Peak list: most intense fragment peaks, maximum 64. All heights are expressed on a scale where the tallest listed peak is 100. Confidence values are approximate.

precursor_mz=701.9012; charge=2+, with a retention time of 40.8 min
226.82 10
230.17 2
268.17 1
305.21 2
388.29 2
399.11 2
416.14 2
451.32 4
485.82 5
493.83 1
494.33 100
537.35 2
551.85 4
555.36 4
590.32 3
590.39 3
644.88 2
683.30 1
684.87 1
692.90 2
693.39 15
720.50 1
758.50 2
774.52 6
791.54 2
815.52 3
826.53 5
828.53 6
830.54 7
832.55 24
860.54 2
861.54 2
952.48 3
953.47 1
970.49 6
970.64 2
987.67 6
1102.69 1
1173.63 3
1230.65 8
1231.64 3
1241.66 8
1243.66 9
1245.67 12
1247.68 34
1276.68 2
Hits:
#1 NGEDPVAIRK[TMTpro]	near certain, 99%
Formula: C54[13C]7H104N16[15N]2O19
Error: -1.6 ppm
Bond coverage: 6 of 9
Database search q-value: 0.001
Measured neutral mass: 1401.788 Da
Stretches of unproven order: G2-E3, P5-V6, I8-R9
Labelled peaks: PVA internal at 268.17, tag ion at 305.21, b4-NH3+ at 399.11, b4+ at 416.14, y1+ at 451.32, y6-NH3++ at 485.82, y6++ at 494.33, PVAIR internal at 537.35, y7++ at 551.85, y2-NH3+ at 590.39, y9++ at 644.88, b7+ at 683.30, p-H2O++ at 692.90, p-NH3++ at 693.39, y3+ at 720.50, y4-NH3+ at 774.52, y4+ at 791.54, b9+ at 952.48, y6-NH3+ at 970.64, y6+ at 987.67, y7+ at 1102.69

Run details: Digestion protease: trypsin. Mass spectrometer used: Orbitrap Fusion Lumos.